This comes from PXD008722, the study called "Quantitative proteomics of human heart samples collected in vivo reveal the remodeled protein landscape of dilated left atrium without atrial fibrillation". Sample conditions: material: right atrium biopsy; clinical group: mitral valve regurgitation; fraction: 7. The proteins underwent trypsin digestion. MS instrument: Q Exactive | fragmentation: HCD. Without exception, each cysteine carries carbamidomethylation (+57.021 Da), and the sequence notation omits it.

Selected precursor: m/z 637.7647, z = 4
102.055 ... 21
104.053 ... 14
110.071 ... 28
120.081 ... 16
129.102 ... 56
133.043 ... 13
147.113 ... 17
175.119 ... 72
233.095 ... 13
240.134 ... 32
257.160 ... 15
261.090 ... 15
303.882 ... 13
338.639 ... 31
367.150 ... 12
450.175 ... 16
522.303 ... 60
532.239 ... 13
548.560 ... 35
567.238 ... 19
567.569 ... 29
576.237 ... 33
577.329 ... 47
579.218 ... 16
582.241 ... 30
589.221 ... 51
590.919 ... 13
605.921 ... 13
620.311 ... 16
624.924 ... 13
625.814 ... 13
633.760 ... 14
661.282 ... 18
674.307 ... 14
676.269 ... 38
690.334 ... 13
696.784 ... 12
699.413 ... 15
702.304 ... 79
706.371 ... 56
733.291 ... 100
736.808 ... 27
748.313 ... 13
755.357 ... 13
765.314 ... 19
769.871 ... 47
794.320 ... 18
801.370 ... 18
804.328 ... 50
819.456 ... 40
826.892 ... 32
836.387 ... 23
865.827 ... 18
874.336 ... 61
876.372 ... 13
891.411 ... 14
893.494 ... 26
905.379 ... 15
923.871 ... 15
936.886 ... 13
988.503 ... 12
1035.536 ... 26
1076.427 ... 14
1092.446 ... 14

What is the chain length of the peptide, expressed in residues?
Peptide length = 21 residues.

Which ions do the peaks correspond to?
175.119,y_1
450.175,y_3
579.218,y_4
676.269,y_5
338.639,y_5(2+)
733.291,y_6
367.150,y_6(2+)
804.328,y_7
905.379,y_8
736.808,y_12(2+)
794.320,y_13(2+)
874.336,y_14(2+)
923.871,y_15(2+)
589.221,b_5
702.304,b_6
801.370,b_7
1076.427,b_9
696.784,b_11(2+)
765.314,b_12(2+)
548.560,b_13(3+)
582.241,b_14(3+)
605.921,b_15(3+)
936.886,b_16(2+)
624.924,b_16(3+)
865.827,y_14-NH3(2+)
674.307,a_6
102.055,imm. E
110.071,imm. H
133.043,imm. C(cam)

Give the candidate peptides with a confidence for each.
DRDDSLVCDCRHNTAGPECDR
Probability correct: 99%

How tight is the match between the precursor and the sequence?
Calculated m/z 637.7644 implies an error of +0.5 ppm.

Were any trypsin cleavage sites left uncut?
2 missed: after R2 and R11.

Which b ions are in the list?
b5, b6, b7, b9, b11, b12, b13, b14, b15 and b16.